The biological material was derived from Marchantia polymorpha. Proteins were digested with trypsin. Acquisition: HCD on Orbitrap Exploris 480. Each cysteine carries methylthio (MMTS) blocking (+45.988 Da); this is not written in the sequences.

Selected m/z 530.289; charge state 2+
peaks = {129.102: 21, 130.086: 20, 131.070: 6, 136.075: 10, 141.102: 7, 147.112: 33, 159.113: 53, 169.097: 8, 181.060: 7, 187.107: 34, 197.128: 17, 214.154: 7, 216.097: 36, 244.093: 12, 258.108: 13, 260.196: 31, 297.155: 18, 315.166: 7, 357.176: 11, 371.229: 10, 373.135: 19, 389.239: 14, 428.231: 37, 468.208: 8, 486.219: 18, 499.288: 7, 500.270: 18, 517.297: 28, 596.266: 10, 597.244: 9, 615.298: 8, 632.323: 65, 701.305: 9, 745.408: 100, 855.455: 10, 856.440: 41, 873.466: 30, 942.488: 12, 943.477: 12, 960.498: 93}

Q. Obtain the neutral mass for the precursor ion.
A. First m/z − 1.00728, then × 2: 1058.563 Da.

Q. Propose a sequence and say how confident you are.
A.
#1 VSQLDQELK	0.99

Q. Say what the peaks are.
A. 129.10: y1-H2O, 130.09: y1-NH3, 147.11: y1, 159.11: a2, 169.10: b2-H2O, 187.11: b2, 216.10: int SQ, 244.09: int DQ, 258.11: int QE, 260.20: y2, 297.16: b3-H2O, 315.17: b3, 357.18: int QLD, 371.23: y3-H2O, 373.14: int DQE, 389.24: y3, 428.23: y7-H2O(2+), 486.22: int LDQE, 499.29: y4-H2O, 500.27: y4-NH3, 517.30: y4, 615.30: y5-NH3, 632.32: y5, 745.41: y6, 855.46: y7-H2O, 856.44: y7-NH3, 873.47: y7, 942.49: y8-H2O, 943.48: y8-NH3, 960.50: y8

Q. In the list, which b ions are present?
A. b2 and b3.

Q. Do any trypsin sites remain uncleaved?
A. No missed cleavages.

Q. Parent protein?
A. aspartate--tRNA ligase (Mp_4g09670, A0AAF6B867), residues 86 to 94; the same sequence is also encoded elsewhere (other genes: 1).